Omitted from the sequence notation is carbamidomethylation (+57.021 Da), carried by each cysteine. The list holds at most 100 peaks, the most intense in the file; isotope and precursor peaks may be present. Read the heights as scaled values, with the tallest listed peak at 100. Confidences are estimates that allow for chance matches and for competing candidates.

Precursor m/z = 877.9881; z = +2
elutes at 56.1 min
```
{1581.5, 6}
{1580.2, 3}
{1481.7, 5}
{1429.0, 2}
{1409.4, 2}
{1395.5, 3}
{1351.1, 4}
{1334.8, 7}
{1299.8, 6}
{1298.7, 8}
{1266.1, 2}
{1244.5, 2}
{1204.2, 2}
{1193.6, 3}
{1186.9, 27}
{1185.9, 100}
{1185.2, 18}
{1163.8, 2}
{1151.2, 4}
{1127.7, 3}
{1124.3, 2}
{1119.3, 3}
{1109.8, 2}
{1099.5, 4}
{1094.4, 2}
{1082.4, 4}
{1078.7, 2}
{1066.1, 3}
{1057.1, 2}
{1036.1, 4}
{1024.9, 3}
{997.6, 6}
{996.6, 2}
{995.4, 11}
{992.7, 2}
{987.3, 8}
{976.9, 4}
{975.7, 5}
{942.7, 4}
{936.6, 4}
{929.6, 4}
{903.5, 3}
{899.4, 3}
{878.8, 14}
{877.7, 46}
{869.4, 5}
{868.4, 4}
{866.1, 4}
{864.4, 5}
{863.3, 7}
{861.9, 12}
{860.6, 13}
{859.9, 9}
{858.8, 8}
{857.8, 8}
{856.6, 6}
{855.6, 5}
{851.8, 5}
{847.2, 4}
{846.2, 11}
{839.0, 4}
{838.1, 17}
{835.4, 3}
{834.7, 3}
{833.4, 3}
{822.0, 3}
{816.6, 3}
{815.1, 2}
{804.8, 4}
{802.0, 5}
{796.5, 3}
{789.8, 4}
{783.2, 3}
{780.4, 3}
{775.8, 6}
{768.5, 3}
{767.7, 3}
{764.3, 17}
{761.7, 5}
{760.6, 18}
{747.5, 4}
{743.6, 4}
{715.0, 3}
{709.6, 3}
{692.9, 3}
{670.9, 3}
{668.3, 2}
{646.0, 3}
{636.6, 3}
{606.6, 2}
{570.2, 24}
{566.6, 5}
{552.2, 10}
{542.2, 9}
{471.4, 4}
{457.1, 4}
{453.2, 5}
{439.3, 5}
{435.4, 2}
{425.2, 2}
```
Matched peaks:
439.3: b4-H2O
542.2: a5
552.2: b5-H2O
570.2: b5
760.6: y6
761.7: y6 iso1
764.3: y13(2+)
780.4: b7
995.4: b9
1185.9: y10
1186.9: y10 iso1
1298.7: y11
1299.8: y11 iso1
1334.8: b12
1481.7: b13
Rank 1: EVVELPLTNPELFVR, 0.99
PTMs: none
Formula: C81H131N19O24
Calculated monoisotopic mass: 1753.9614 Da
Explained intensity: 38%
Bond coverage: 7 of 14
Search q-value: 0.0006
Protein match: Protease regulatory ATPase subunit 4 (Tb10.70.3930, Q38BP7)
Position in protein: 157-171
Species: Trypanosoma brucei
Observed mass: 1753.962 Da
Residues whose order the peaks leave open: E1-V2, V3-E4, P6-L7, T8-N9, P10-L12, V14-R15

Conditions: This sample is of Trypanosoma brucei origin. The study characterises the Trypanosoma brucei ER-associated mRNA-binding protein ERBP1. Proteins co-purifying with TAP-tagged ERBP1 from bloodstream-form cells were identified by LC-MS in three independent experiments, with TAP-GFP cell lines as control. Sample conditions: material: bloodstream-form cells, affinity-purified protein complexes; extract: tandem affinity purification eluate. Protease for the digest: trypsin. Instrument: LTQ Orbitrap (fragmentation by CID). Fragments were measured at unit resolution, so match them within 0.5 m/z.